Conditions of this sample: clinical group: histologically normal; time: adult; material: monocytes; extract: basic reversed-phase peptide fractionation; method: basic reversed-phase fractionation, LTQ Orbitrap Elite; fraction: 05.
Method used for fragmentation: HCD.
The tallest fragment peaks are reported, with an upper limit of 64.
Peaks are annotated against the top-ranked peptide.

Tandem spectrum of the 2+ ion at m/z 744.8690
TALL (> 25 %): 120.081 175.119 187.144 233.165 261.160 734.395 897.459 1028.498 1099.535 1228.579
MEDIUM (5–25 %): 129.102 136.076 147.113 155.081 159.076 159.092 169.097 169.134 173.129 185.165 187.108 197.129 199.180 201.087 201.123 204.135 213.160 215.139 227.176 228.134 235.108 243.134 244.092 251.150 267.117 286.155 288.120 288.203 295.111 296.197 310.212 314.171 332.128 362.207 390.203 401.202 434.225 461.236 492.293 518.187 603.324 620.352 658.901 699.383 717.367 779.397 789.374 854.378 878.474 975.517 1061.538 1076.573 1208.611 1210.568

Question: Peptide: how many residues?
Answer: Residues: 12.

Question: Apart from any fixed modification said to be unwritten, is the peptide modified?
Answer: The answer is no.

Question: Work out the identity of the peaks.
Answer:
- y1 +R, 175.119
- y2 +I, 288.203
- y4 +GF, 492.293
- y5 +Q, 620.352
- y6 +N, 734.395
- y7 +Y, 897.459
- y8 +M, 1028.498
- y9 +A, 1099.535
- y10 +E, 1228.579
- b2 +FL, 261.160
- b3 +E, 390.203
- b4 +A, 461.236
- y5-NH3, 603.324
- y6-NH3, 717.367
- y10-H2O, 1210.568
- a2, 233.165
- a3, 362.207
- EA internal, 201.087
- LE-CO internal, 215.139
- LE internal, 243.134
- MY-CO internal, 267.117
- MY internal, 295.111
- LEA internal, 314.171
- EAM internal, 332.128
- imm. F, 120.081
- imm. Y, 136.076

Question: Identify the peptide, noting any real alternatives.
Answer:
1. FLEAMYNQGFIR	0.99

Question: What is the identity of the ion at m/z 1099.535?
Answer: At m/z 1099.535 the ion is y9, which denotes the last 9 residues (AMYNQGFIR), charge 1+.

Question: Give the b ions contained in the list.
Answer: b2, b3 and b4.

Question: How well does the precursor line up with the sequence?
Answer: +0.2 ppm, based on a calculated m/z of 744.8688.